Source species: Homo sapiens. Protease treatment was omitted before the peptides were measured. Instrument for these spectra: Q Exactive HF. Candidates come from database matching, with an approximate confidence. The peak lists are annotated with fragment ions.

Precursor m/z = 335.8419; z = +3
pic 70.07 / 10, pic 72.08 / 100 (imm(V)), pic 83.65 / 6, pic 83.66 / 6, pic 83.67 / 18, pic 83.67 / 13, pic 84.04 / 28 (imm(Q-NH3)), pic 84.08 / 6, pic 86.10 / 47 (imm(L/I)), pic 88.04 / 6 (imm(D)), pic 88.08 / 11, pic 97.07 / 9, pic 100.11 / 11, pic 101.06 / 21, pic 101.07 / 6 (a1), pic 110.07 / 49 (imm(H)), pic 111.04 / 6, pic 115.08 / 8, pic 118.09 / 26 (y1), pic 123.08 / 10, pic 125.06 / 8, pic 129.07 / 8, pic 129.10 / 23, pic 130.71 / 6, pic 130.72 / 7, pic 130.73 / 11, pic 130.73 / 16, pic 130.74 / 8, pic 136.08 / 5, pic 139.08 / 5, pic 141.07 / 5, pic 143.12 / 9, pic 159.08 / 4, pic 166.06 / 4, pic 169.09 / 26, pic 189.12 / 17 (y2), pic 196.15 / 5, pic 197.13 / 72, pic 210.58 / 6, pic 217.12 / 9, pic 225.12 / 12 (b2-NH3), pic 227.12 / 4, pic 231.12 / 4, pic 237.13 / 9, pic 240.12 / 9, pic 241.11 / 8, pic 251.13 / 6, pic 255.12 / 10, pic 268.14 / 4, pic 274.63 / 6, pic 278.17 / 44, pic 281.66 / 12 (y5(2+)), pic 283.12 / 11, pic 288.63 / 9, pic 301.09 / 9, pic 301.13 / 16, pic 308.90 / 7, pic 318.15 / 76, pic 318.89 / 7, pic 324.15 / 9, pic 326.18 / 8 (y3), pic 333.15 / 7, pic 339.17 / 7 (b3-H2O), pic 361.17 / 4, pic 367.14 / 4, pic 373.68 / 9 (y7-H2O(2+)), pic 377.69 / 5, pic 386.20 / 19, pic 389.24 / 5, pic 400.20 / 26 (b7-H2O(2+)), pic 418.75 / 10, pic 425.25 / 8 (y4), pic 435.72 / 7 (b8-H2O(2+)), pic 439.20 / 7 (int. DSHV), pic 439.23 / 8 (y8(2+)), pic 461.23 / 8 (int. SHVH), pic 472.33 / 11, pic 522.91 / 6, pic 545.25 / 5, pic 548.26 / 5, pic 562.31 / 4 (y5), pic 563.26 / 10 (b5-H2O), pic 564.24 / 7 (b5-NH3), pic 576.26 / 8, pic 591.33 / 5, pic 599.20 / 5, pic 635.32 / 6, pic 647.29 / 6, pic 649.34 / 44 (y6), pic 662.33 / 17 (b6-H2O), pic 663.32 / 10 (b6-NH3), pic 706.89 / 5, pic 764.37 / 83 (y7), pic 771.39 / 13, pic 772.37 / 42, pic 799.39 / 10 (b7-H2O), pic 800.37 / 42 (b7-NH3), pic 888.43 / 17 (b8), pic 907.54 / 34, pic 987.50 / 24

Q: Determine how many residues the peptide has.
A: The peptide has 9 residues.

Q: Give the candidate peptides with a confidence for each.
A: QLDSHVHAV [99%]

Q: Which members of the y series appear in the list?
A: y1, y2, y3, y4, y5, y6, y7 and y8.

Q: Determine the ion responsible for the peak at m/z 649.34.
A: m/z 649.34 is assigned as y6, that is, the last 6 residues (SHVHAV), charge 1+.